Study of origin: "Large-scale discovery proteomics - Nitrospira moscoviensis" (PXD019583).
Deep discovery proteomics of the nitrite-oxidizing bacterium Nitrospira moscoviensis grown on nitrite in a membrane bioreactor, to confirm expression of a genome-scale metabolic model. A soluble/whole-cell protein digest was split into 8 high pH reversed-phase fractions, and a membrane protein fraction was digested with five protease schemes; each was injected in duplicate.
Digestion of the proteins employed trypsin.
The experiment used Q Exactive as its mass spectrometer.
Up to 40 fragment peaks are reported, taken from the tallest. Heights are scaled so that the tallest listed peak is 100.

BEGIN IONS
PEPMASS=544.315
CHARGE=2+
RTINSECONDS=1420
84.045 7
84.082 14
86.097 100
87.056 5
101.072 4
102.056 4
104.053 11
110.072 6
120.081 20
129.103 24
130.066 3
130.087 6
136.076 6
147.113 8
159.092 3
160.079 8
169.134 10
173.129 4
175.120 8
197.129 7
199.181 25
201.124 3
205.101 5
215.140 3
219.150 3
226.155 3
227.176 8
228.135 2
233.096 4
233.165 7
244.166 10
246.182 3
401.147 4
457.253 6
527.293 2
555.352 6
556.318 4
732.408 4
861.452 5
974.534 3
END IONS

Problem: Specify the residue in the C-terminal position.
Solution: Residue: lysine (K).

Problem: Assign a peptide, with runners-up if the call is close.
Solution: ILEMQNLVK - 99%

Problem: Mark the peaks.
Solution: 147.113: y1, 246.182: y2, 732.408: y6, 861.452: y7, 974.534: y8, 227.176: b2, 129.103: y1-H2O, 130.087: y1-NH3, 199.181: a2, 228.135: internal NL, 84.045: E-H2O immonium, 84.082: K-NH3 immonium, 86.097: L/I immonium, 87.056: N immonium, 101.072: Q immonium, 102.056: E immonium, 104.053: M immonium

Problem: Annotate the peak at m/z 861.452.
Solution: The signal at m/z 861.452 is annotated y7: the last 7 residues (EMQNLVK), charge 1+.

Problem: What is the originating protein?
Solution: Putative Efflux transporter, membrane fusion protein (NITMOv2_4292, A0A0K2GIH5), residues 162 to 170.